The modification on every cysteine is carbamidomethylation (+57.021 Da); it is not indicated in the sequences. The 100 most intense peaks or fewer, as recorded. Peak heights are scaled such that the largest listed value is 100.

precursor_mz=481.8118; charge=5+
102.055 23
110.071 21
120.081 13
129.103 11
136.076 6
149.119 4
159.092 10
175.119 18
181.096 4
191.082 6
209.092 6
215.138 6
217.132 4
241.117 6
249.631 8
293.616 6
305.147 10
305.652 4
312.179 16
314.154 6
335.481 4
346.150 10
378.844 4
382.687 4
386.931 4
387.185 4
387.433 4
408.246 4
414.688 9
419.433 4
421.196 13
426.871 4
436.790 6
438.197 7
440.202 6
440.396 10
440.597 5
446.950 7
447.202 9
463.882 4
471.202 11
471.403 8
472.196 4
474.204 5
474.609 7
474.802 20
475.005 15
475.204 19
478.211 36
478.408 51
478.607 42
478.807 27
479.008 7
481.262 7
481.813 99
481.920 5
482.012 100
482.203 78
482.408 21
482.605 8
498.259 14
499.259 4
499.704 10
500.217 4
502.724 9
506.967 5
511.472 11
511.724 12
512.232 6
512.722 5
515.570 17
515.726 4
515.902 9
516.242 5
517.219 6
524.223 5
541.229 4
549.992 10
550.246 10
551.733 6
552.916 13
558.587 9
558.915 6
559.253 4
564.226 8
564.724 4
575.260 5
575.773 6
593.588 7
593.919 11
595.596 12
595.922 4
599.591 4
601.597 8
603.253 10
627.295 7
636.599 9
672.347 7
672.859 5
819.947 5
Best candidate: [Gln->pyro-Glu]-QPHQEEEHEQKEEHEWHR (prob. 0.99)
Modified residues: cyclisation to pyroglutamate on the N-terminus
Elemental formula: C102H141N33O36
Theoretical neutral mass: 2404.0217 Da
Explained intensity: 60%
Backbone bonds with an ion: 16 of 17
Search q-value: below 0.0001
Precursor neutral mass: 2404.023 Da
Peak labels:
ion	m/z
precursor^5+ isotope	482.01
precursor^5+	481.81
precursor-NH3^5+	478.41
precursor-NH3^5+ isotope	478.61
precursor-H2O^5+	478.21
precursor-NH3^5+ 2nd isotope	478.81
imm E	102.06
imm H	110.07
y1	175.12
y11^3+	515.57
y2	312.18
y3	498.26
y7^2+	511.72
b14^3+ isotope	593.92
b5	603.25
y4-H2O^2+	305.15
b3	346.15
b8^2+	499.70
imm W	159.09
y12^3+	558.59
y6^2+	447.20
b15^3+	636.60
y11^3+ isotope	515.90
y7-H2O^2+	502.72
y3^2+	249.63
b9^2+	564.23
y13^3+	601.60
y4	627.30
b14^3+	593.59
precursor-NH3^5+ 3rd isotope	479.01
y6-H2O^2+	438.20
y4^2+	314.15
y3-NH3^2+	241.12
b5-NH3^2+	293.62
b2	209.09
b2-H2O	191.08
y8^2+	575.77
b4	474.20
a5	575.26
y4-H2O^2+ isotope	305.65
y3 isotope	499.26
int(KEE)	387.19
y5^2+	382.69
b9^2+ isotope	564.72
a2	181.10
y9^3+	426.87

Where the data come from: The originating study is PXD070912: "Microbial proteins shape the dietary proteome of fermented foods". Digestion of the proteins employed trypsin. Instrument used: Orbitrap Exploris 480. Fragmentation used: HCD.